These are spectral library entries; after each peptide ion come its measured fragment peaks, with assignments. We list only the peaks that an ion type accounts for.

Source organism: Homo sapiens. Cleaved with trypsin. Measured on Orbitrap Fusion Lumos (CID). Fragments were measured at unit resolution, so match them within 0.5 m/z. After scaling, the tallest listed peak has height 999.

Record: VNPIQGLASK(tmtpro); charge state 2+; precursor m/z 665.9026
396.16 (72) [a4], 451.21 (245) [y1], 535.11 (50) [b5-NH3]
538.23 (418) [y2], 539.18 (22) [y2 iso1], 552.19 (74) [b5]
553.27 (20) [b5 iso1], 559.25 (999) [y8^2+], 609.18 (426) [b6 or y3]
656.93 (133) [precursor-H2O^2+], 722.28 (221) [b7 or y4], 776.26 (56) [b8-NH3]
779.43 (200) [y5], 780.32 (30) [y5 iso1], 793.24 (272) [b8]
862.23 (82) [b9-H2O], 863.18 (42) [b9-H2O iso1], 880.33 (70) [b9]
907.41 (169) [y6]
Confidence: 99%

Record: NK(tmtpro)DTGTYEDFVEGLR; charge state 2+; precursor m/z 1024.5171
345.22 (128) [y3], 547.24 (118) [b2], 645.24 (74) [b3-NH3]
662.12 (331) [b3], 720.32 (548) [y6], 835.33 (152) [y7]
836.24 (59) [y7 iso1], 921.46 (74) [b6], 967.84 (109) [y14^2+]
1016.28 (999) [precursor-NH3^2+], 1066.36 (70) [b7-H2O], 1213.56 (100) [b8]
1285.69 (68) [y11], 1328.52 (269) [b9], 1369.51 (57) [y12-NH3]
1386.54 (314) [y12], 1484.64 (61) [y13-NH3], 1501.58 (75) [y13]
1703.69 (79) [b12]
Confidence: 99%

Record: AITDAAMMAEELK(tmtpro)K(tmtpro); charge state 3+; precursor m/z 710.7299
442.22 (943) [y2^2+], 451.23 (944) [y1], 454.12 (49) [b5-H2O]
498.71 (451) [y3^2+], 543.28 (88) [b6], 563.14 (202) [y4^2+]
627.80 (306) [y5^2+], 674.27 (106) [b7], 728.87 (206) [y7^2+]
794.36 (178) [y8^2+], 805.22 (158) [b8], 829.92 (97) [y9^2+]
840.53 (999) [b13^2+], 1005.45 (95) [b10], 1247.50 (253) [b12]
1248.35 (60) [b12 iso1]
Confidence: 99%